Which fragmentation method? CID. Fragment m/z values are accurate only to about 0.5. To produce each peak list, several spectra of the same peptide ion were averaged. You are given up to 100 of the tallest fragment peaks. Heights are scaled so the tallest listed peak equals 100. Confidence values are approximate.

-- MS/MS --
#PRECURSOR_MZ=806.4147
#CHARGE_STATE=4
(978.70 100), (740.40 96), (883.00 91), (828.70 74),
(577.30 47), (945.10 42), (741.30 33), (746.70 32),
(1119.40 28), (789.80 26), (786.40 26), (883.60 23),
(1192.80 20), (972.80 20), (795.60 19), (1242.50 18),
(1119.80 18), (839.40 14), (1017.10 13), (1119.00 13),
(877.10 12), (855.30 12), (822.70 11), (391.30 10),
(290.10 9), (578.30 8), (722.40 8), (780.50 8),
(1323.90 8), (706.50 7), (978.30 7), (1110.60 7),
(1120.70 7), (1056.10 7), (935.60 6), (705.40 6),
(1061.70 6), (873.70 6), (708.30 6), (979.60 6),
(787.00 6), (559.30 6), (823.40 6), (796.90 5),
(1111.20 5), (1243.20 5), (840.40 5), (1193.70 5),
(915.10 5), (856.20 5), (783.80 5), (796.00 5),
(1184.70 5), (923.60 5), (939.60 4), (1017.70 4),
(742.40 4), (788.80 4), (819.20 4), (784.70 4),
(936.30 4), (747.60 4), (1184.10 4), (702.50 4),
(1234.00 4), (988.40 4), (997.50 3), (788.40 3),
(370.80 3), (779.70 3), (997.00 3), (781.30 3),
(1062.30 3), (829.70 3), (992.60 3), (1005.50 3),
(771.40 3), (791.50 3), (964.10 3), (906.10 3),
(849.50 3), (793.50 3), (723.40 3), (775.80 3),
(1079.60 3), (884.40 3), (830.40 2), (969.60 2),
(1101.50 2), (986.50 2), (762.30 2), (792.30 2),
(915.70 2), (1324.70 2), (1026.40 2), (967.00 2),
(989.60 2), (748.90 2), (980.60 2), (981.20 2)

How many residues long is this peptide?
Length: 27 residues.

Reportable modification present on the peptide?
Modifications to report: none.

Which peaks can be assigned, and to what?
290.10: y2
391.30: y3
577.30: y4
740.40: y5
839.40: y6
986.50: y7
1101.50: y8
1005.50: y16++
939.60: b9
923.60: b17++
1119.40: b20++
746.70: b20+++
1192.80: b21++
795.60: b21+++
1242.50: b22++
828.70: b22+++
883.00: b23+++
945.10: b24+++
978.70: b25+++
1017.10: b26+++
559.30: y4-H2O
722.40: y5-H2O
578.30: y4 isotope
741.30: y5 isotope
840.40: y6 isotope

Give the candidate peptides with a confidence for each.
QVIASDLVLHHPHALTLFEDFVYWTDR [confident]

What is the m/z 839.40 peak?
At m/z 839.40: y6, corresponding to the last 6 residues (VYWTDR), charge 1+.